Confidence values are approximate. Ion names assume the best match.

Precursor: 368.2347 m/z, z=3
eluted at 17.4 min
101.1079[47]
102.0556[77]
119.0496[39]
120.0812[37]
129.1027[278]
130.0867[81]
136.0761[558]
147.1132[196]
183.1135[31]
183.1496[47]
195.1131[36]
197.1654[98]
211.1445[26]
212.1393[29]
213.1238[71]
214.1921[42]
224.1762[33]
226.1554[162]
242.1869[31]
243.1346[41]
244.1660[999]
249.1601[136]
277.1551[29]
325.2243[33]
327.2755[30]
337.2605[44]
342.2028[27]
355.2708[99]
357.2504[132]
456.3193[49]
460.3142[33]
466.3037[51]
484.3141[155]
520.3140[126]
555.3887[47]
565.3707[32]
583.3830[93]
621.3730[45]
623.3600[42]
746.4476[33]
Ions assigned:
147.1132,y1
244.1660,y2
357.2504,y3
520.3140,y4
242.1869,b2
355.2708,b3
484.3141,b4
583.3830,b5
746.4476,b6
129.1027,y1-18
130.0867,y1-17
226.1554,y2-18
224.1762,b2-18
337.2605,b3-18
466.3037,b4-18
565.3707,b5-18
101.1079,a1
214.1921,a2
327.2755,a3
456.3193,a4
555.3887,a5
183.1496,IP-28 internal
211.1445,IP internal
243.1346,IE internal
249.1601,YI-28 internal
277.1551,YI internal
342.2028,IEV internal
102.0556,imm(E)
136.0761,imm(Y)
Suggested sequence: KIIEVYIPK
Match confidence: 0.99
Competing matches: none found
Bond coverage: 7 of 8
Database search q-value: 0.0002
Source protein: HSP40, subfamily A (PF3D7_1437900, Q8IL88)
Organism: Plasmodium falciparum
Residues the ladder does not order: K1-I2

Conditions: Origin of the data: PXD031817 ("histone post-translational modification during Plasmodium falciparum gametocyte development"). Sample organism: Plasmodium falciparum 3D7. The study characterizes histone post-translational modifications in Plasmodium falciparum gametocytes across development. Histones were extracted from early (day 4, stage II), middle (day 8, stage III-IV) and late (day 12, stage V) gametocytes and analysed by mass spectrometry. Saponin-released gametocytes lysed in Triton buffer; histones acid-extracted (0.25 M HCl), TCA-precipitated, separated by SDS-PAGE, three gel slices digested with trypsin, chymotrypsin or elastase; NanoAcquity nanoLC coupled to Q Exactive Plus Orbitrap MS/MS. Sample details: strain: 3D7; material: gametocytes; extract: acid-extracted histones, in-gel digest. For digestion, trypsin was used. MS/MS acquired on Q Exactive Plus.